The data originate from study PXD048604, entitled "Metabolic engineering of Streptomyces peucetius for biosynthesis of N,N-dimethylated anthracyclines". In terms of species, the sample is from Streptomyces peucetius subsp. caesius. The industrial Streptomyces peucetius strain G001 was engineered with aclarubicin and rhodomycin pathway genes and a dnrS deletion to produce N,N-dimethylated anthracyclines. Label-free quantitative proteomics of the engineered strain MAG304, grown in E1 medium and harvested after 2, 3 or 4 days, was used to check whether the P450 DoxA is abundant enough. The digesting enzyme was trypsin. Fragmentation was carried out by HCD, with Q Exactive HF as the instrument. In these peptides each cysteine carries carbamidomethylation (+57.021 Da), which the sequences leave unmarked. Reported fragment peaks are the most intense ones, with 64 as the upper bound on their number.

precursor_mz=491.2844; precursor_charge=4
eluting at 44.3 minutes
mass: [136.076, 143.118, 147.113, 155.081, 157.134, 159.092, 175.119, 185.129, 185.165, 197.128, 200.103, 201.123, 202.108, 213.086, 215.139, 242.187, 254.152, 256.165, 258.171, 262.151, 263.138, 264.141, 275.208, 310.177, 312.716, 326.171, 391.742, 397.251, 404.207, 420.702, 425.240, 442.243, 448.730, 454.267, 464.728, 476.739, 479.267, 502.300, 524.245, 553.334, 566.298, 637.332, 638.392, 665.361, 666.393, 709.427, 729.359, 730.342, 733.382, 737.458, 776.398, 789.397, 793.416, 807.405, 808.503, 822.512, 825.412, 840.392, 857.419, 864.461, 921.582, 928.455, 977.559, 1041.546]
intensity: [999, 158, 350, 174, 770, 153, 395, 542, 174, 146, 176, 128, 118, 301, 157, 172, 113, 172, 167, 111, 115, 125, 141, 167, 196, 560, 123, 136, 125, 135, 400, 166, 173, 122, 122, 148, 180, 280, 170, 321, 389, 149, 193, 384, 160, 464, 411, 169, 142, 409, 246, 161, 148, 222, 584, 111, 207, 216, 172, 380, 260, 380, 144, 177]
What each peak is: y1 +K 147.113, y2 +K 275.208, y4 +GM[Oxidation] 479.267, y5 +S 566.298, y6 +Y 729.359, y7 +Q 857.419, y8 +A 928.455, y8++ 464.728, y9 +I 1041.546, y13++ 733.382, b2 +IA 185.129, b3 +A 256.165, b7 709.427, b8 +L 822.512, b9 +V 921.582, y5-CH4SO 502.300, y6-CH4SO 665.361, y7-CH4SO 793.416, y7-NH3 840.392, y7-NH3++ 420.702, y8-CH4SO 864.461, a2 157.134, int PDL 326.171, int PDLV 425.240, int LKPD 454.267, imm. Y 136.076
Top candidate: IAALKPDLVIAQYSGM[Oxidation]KK
Assignment confidence: very strong, 99%
Mods: oxidation on M16; Molecular formula: C89H152N22O25S; Monoisotopic mass: 1961.1020 Da; Precursor error: +3.3 ppm; Bonds covered: 13 of 17; Stretches of unproven order: I1-A2, L4-K5, P6-D7, G15-M16